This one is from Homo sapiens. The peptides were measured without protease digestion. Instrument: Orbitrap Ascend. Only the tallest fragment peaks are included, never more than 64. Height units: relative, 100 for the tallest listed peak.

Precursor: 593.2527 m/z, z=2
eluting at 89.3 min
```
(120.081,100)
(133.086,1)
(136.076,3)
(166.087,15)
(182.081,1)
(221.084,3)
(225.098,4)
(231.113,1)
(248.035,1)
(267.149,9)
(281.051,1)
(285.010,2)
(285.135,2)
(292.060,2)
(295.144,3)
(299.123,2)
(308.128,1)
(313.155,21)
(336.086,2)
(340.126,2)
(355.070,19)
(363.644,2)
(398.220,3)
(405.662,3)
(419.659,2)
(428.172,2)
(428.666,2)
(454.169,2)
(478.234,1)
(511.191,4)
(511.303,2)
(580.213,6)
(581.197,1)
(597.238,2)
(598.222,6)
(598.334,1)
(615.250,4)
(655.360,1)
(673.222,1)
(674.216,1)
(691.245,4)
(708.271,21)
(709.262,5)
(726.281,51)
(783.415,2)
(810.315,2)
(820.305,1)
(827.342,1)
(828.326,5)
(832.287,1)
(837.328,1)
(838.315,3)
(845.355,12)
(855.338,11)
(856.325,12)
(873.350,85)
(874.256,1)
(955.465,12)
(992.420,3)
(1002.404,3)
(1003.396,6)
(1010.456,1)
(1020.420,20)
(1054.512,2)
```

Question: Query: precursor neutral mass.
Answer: Result 1184.491 Da; calc: (m/z − 1.00728) × 2.

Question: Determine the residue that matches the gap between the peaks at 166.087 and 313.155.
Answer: They sit 147.068 apart, and that matches phenylalanine (F) (residue mass 147.068).

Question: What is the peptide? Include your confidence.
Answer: SHDNGSQFFF
Est. probability: 99%

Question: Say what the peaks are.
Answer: imm(F) (120.081) | y_1 (166.087) | b_2 (225.098) | y_2-H2O (295.144) | y_2 (313.155) | b_3 (340.126) | b_7++ (363.644) | b_8-H2O++ (428.172) | b_8-NH3++ (428.666) | b_4 (454.169) | b_5 (511.191) | b_6-H2O (580.213) | b_6-NH3 (581.197) | b_6 (598.222) | b_7-H2O (708.271) | b_7 (726.281) | a_8 (845.355) | b_8-H2O (855.338) | b_8-NH3 (856.325) | b_8 (873.350) | a_9 (992.420) | b_9-H2O (1002.404) | b_9-NH3 (1003.396) | b_9 (1020.420)

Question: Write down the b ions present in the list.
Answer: b2, b3, b4, b5, b6, b7, b8 and b9.

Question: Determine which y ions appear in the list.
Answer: y1 and y2.

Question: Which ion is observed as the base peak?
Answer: m/z 120.081 is imm(F): the immonium ion of phenylalanine.

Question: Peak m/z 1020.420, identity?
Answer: At m/z 1020.420 the ion is b_9, which denotes the first 9 residues (SHDNGSQFF), charge 1+.